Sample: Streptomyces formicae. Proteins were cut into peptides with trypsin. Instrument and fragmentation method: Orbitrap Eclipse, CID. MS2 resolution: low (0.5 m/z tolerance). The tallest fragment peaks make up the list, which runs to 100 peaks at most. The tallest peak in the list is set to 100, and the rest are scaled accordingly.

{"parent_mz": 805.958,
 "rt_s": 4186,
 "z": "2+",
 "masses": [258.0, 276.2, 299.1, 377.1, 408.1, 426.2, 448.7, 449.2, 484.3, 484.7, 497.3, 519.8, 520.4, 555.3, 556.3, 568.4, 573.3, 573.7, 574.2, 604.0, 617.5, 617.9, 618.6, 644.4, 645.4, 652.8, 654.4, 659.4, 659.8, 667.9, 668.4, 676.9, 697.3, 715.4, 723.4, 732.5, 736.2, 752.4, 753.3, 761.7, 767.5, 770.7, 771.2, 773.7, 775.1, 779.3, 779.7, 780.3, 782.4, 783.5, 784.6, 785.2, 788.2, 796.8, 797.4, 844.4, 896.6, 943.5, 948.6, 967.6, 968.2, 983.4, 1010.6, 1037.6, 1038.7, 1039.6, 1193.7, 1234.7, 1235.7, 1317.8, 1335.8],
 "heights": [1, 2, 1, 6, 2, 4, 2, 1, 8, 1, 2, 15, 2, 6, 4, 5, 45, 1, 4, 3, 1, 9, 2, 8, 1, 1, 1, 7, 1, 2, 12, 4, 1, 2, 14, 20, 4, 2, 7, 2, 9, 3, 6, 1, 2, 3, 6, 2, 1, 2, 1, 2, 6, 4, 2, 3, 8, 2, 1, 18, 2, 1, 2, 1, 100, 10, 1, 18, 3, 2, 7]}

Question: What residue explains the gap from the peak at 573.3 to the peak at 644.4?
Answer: The separation is 71.1, consistent with alanine (A) at residue mass 71.0.

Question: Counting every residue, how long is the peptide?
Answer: It has 12 residues.

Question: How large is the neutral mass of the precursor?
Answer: Evaluating 2 × (m/z − 1.00728) gives 1609.901 Da.

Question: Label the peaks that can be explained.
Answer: 377.1 = y3 +TQE, 573.3 = y5 +PV, 644.4 = y6 +A, 844.4 = y8 +EA, 555.3 = b2 +[+304.2071]-LH, 668.4 = b3 +L, 767.5 = b4 +V, 896.6 = b5 +E, 967.6 = b6 +A, 484.3 = b6²⁺, 1038.7 = b7 +A, 519.8 = b7²⁺, 568.4 = b8²⁺ +P, 1234.7 = b9 +V, 617.9 = b9²⁺, 1335.8 = b10 +T, 732.5 = b11²⁺ +Q, 1317.8 = b10-H2O, 723.4 = b11-H2O²⁺, 796.8 = p-H2O²⁺, 645.4 = y6 iso1, 1039.6 = b7 iso1, 1235.7 = b9 iso1

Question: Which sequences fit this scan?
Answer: [+304.2071]-LHLVEAAPVTQE - high

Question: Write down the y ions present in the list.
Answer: y3, y5, y6 and y8.